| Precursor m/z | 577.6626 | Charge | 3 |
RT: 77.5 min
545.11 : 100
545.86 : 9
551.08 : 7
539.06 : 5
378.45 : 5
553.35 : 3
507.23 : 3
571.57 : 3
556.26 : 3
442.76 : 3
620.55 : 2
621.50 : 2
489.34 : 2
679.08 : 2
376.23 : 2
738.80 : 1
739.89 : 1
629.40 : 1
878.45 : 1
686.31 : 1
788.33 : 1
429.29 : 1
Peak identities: {"376.23": "y1", "378.45": "b3-H3PO4^2", "442.76": "b4-H3PO4^2", "489.34": "y2", "507.23": "b5-H3PO4^2", "545.11": "precursor-H3PO4^3", "556.26": "b5^2", "878.45": "y5"}
Likeliest peptide: (+229.16)-VK(+229.16)S(+79.97)EEMIK(+229.16) (confidence 99%)
Mods: a TMT 6/10/11-plex tag on the N-terminus, a TMT 6/10/11-plex tag on K2, phosphorylation on S3 and a TMT 6/10/11-plex tag on K8 | Monoisotopic mass: 1729.9658 Da | Precursor error: +0.1 ppm | Source protein: Neurofilament heavy polypeptide (Nefh, P19246) | Protein positions: 436-443 | Neutral mass: 1729.966 Da

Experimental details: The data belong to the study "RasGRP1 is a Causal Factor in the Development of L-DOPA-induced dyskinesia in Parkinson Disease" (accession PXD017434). Source organism: Mus musculus. Striatum lysed in RIPA, acetone precipitated, reduced/alkylated, trypsin digested, TMT labelled and pooled; phosphopeptides enriched with Fe-NTA; nanoLC on PepMap C18 (240 min gradient), Orbitrap Fusion SPS-MS3. Sample conditions: material: striatum; treatment: L-DOPA; extract: phosphopeptide enrichment (Fe-NTA). Protease: trypsin. Fragment spectra were generated by CID and measured on Orbitrap Fusion. Expect fragment mass errors of up to 0.5 m/z.